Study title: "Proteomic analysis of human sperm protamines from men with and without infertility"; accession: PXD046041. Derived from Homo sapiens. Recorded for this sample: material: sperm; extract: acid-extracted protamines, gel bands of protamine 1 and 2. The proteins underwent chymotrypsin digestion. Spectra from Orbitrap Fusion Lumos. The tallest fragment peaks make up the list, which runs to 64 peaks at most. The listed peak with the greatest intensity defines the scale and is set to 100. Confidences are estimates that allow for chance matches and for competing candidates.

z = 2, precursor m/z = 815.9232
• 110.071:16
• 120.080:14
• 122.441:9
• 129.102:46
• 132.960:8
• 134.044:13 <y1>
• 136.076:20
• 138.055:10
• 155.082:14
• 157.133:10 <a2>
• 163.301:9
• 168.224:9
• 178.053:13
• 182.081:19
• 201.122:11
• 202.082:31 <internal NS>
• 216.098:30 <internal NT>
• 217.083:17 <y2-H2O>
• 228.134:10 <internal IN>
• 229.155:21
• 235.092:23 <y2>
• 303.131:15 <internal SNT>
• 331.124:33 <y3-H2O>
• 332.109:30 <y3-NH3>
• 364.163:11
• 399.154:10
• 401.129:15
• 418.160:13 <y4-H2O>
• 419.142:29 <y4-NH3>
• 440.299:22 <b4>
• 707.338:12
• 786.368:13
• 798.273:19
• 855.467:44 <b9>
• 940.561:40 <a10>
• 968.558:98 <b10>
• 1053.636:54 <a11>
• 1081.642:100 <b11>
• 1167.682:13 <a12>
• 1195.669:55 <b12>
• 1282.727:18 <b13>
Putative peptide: ALVRPSSSGLINSNTD
Certainty: 99%
Mods: none | Elemental formula: C67H115N21O26 | Error: -0.2 ppm | Matched intensity: 70% | Source protein: Kita-kyushu lung cancer antigen 1 (CT83, Q5H943) | Location: 39-54 | Taxon: Homo sapiens | Measured neutral mass: 1629.832 Da | Peptide ends: one end was not made by the enzyme | Stretches of unproven order: A1-R4, P5-G9